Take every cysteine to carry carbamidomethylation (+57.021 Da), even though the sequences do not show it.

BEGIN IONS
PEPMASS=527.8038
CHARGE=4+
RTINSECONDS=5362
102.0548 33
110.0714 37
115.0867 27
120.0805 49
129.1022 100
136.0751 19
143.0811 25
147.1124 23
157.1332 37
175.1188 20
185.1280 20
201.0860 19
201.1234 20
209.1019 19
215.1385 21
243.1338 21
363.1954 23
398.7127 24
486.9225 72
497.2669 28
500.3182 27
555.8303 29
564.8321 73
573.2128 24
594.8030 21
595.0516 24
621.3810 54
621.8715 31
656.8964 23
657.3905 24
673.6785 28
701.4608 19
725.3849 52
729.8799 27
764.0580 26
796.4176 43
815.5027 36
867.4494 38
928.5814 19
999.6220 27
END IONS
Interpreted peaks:
mz,ion
102.0548,immonium E
115.0867,a2+
129.1022,y1-H2O+
143.0811,b2+
147.1124,y1+
157.1332,internal-AI-CO
185.1280,internal-AI
201.0860,internal-EA
215.1385,internal-EI-CO
243.1338,internal-EI
363.1954,b7++
398.7127,b8++
497.2669,b5+
500.3182,y9++
555.8303,y10-H2O++
564.8321,y10++
621.3810,y11++
656.8964,y12++
701.4608,y6+
725.3849,b7+
796.4176,b8+
815.5027,y7+
867.4494,b9+
928.5814,y8+
999.6220,y9+
Sequence: AAKPEIDAAIEALNALKLEK, probability 0.99
Mass error: -1.3 ppm
Intensity explained: 66%
Bond coverage: 11 of 19
Residues the ladder does not order: K3-E5, I6-D7, A15-E19

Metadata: Bead-beating lysis in 5% SDS, S-Trap digestion with trypsin, 1 µg peptides on 75 cm PepMap C18 nanoLC, 140 min gradient, Orbitrap Exploris 480 DDA top-15. Enzyme: trypsin. Instrument: Orbitrap Exploris 480 (fragmentation by HCD).